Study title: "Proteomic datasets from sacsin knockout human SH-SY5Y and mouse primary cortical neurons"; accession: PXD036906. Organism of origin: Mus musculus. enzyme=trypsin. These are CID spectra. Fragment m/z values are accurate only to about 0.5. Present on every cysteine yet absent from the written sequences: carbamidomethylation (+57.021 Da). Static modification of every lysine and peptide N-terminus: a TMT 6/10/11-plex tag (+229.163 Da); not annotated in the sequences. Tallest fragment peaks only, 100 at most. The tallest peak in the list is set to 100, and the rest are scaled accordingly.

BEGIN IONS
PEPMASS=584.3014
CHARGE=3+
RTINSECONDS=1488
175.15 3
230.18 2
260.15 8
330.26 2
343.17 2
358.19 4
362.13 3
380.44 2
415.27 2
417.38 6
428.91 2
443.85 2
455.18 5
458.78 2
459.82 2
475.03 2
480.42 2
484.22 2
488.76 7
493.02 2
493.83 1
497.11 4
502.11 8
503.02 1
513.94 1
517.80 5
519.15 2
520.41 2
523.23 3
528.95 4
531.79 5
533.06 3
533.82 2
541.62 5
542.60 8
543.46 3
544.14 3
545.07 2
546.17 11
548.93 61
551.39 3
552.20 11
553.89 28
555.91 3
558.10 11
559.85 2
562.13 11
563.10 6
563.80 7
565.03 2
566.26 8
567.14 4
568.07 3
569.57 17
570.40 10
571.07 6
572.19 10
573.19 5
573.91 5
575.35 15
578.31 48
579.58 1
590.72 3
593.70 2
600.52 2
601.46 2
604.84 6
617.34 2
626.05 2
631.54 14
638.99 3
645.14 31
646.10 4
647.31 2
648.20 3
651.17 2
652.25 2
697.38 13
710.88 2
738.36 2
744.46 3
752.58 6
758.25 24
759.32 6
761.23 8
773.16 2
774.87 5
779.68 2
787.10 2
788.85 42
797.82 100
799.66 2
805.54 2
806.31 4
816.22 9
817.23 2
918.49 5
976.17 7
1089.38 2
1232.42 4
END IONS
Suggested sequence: QMGVICGQESTRR
Assignment confidence: secure, 99%
Modifications: only the fixed ones | Chemical formula: C67[13C]4H124N23[15N]O23S2 | Precursor mass error: +0.4 ppm | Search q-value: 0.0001 | Protein: TGF-beta-activated kinase 1 and MAP3K7-binding protein 1 (Tab1, Q8CF89) | Location: 230-242 | Order taken from the database: G7-Q8, S10-R12
Matched peaks: {"y1": 175.15, "y4²⁺": 260.15, "y5": 648.20, "y8²⁺": 497.11, "y9²⁺": 553.89, "y11²⁺": 631.54, "y12²⁺": 697.38, "b1": 358.19, "b3": 546.17, "b4": 645.14, "b5": 758.25, "b6": 918.49, "b8²⁺": 552.20, "b9": 1232.42, "b12²⁺": 788.85, "y4-NH3": 502.11, "y7-NH3": 816.22, "p-H2O³⁺": 578.31, "y4-NH3 iso1": 503.02, "b4 iso1": 646.10, "b5 iso1": 759.32, "y7-NH3 iso1": 817.23}